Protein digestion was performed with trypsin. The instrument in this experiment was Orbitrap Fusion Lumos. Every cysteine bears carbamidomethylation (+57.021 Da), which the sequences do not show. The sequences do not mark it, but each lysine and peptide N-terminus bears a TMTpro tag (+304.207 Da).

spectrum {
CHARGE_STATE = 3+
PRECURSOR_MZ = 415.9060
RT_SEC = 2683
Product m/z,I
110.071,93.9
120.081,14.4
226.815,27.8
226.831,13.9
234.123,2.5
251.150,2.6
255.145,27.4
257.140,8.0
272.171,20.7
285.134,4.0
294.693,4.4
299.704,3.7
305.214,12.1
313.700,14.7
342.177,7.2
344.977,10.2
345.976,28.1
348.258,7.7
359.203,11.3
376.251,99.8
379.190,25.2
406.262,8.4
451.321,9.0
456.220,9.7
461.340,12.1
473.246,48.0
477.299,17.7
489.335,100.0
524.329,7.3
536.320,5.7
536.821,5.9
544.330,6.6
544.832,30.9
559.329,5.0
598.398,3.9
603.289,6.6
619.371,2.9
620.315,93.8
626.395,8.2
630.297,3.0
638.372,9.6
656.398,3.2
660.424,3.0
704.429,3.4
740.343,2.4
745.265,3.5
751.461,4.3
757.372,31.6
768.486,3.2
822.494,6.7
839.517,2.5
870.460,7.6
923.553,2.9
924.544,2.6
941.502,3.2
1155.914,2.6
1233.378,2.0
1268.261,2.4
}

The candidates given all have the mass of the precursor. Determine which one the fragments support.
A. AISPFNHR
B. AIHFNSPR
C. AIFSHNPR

Select B (AIHFNSPR). Matched ions (b and y): 5 for A, 11 for B and 6 for C.

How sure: very high
Fragment ions:
110.071: H immonium
120.081: F immonium
251.150: IH internal
255.145: y2-NH3
257.140: HF-CO internal
272.171: y2
285.134: HF internal
305.214: whole tag
313.700: b3++
342.177: y3-NH3
348.258: a1
359.203: y3
376.251: b1
379.190: y6++
456.220: y4-NH3
461.340: a2
473.246: y4
489.335: b2
598.398: a3
603.289: y5-NH3
620.315: y5
626.395: b3
740.343: y6-NH3
757.372: y6
870.460: y7